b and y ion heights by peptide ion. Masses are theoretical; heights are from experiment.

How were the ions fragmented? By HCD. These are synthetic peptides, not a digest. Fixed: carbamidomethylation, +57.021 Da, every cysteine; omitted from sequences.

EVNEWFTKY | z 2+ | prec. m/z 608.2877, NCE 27
182.081:34.0 y1+
229.118:23.0 b2+
310.176:51.0 y2+
343.161:10.0 b3+
411.224:43.0 y3+
472.204:11.0 b4+
494.232:4.0 y7++
543.766:2.0 y8++
558.292:59.0 y4+
658.283:7.0 b5+
744.372:68.0 y5+
805.352:4.0 b6+
873.414:23.0 y6+
906.399:8.0 b7+
987.457:100.0 y7+
1086.526:3.0 y8+

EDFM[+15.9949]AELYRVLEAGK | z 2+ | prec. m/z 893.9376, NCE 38
147.113:42.0 y1+
204.134:100.0 y2+
245.077:92.0 b2+
275.171:81.0 y3+
392.145:41.0 b3+
404.214:30.0 y4+
517.298:17.0 y5+
539.181:8.0 b4+
586.258:3.0 b9++
589.332:3.0 y10++
610.218:4.0 b5+
616.366:13.0 y6+
624.851:5.0 y11++
698.369:3.0 y12++
739.260:5.0 b6+
772.468:25.0 y7+
935.531:48.0 y8+
1048.615:56.0 y9+
1177.658:55.0 y10+
1248.695:70.0 y11+
1512.704:4.0 b12+
1640.762:3.0 b14+

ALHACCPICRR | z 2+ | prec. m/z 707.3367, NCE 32
175.119:100.0 y1+
322.187:91.9 b3+
393.224:36.4 b4+
511.228:10.1 y7++
546.747:7.1 y8++
553.255:11.1 b5+
615.276:77.8 y9++
671.818:8.1 y10++
701.388:9.1 y5+
713.286:13.1 b6+
923.423:11.1 b8+
1021.449:11.1 y7+
1092.486:11.1 y8+
1239.554:27.3 b10+

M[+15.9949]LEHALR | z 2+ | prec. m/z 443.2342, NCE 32
175.119:9.0 y1+
248.653:1.0 y4++
261.127:7.0 b2+
313.174:12.0 y5++
359.240:4.0 y3+
369.716:3.0 y6++
496.299:11.0 y4+
625.342:100.0 y5+

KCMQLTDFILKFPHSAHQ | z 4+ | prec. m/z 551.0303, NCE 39
147.076:100.0 y1+
284.135:39.0 y2+
289.133:8.5 b2+
290.135:10.2 y5++
331.162:5.1 b5++
338.662:10.2 y6++
355.172:10.2 y3+
381.685:8.5 b6++
412.196:10.2 y7++
442.204:30.5 y4+
476.243:16.9 y8++
532.785:18.6 y9++
548.232:35.6 b4+
579.263:27.1 y5+
589.327:5.1 y10++
616.316:5.1 b15+++
661.316:18.6 b5+
676.316:88.2 y6+
720.375:6.8 y12++
770.899:3.4 y13++
823.385:39.0 y7+
877.391:18.6 b7+
951.480:16.9 y8+
1024.459:6.8 b8+
1064.564:8.5 y9+

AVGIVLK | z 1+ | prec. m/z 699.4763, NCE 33
147.113:23.0 y1+
171.113:16.0 b2+
228.134:41.0 b3+
260.197:36.0 y2+
341.218:100.0 b4+
359.265:49.0 y3+
440.287:50.0 b5+
472.349:7.0 y4+
529.371:22.0 y5+
553.371:9.0 b6+
628.439:2.0 y6+

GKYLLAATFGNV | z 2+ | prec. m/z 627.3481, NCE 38
118.086:55.0 y1+
186.124:100.0 b2+
232.129:67.0 y2+
289.151:23.0 y3+
349.187:55.0 b3+
409.742:4.0 b8++
436.219:21.0 y4+
462.271:94.0 b4+
511.787:8.0 b10++
537.267:9.0 y5+
575.355:66.0 b5+
608.304:5.0 y6+
646.392:57.0 b6+
717.429:46.0 b7+
818.477:35.0 b8+
965.545:11.0 b9+
1022.567:15.0 b10+
1136.610:7.0 b11+

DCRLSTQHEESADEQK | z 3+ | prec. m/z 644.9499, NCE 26
275.171:25.0 y2+
499.727:25.0 b8++
536.731:50.0 y9++
564.249:75.0 b9++
628.770:25.0 b10++
765.318:75.0 b13++
806.353:25.0 y7+
829.839:100.0 b14++
861.388:25.0 b7+
893.868:50.0 b15++
935.395:25.0 y8+